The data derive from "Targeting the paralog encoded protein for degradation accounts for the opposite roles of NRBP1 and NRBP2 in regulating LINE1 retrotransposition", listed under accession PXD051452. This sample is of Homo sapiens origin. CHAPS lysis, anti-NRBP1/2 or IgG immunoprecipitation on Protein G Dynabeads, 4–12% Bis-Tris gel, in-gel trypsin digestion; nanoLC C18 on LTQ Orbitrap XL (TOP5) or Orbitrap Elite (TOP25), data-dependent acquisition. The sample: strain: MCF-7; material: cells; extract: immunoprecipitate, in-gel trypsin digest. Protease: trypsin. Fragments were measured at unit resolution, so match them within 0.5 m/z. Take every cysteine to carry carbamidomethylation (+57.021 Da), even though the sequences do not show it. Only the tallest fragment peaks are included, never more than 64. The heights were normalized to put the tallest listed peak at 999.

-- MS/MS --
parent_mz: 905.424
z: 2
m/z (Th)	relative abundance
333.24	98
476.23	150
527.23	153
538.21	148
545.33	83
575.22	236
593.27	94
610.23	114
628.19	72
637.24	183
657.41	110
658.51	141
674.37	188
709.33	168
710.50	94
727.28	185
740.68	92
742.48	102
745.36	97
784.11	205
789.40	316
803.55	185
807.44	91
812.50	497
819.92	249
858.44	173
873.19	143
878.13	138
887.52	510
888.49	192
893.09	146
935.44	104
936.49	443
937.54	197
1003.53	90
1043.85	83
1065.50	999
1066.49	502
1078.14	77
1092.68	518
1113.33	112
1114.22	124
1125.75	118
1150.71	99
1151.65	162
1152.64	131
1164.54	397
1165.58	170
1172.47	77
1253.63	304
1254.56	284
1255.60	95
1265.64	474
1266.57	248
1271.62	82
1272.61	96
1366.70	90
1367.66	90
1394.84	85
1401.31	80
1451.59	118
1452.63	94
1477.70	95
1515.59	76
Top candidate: SVGDGETVEFDVVE[+14.0157]GEK, 85%
Theoretical neutral mass: 1808.8316 Da | Matched intensity: 52% | Residues whose order the peaks leave open: S1-V2, G5-E6, G15-K17
What each peak is: y3 333.24, y4 476.23, b6-H2O 527.23, b6 545.33, y5 575.22, b7-H2O 628.19, y6-NH3 657.41, y6 674.37, b8-H2O 727.28, b8 745.36, y14++ 784.11, y7 789.40, y15++ 812.50, y8 936.49, y8 M+1 937.54, b10-H2O 1003.53, y9 1065.50, y9 M+1 1066.49, y10 1164.54, y10 M+1 1165.58, y11 1265.64, y11 M+1 1266.57, y13 1451.59, y13 M+1 1452.63, b14 1477.70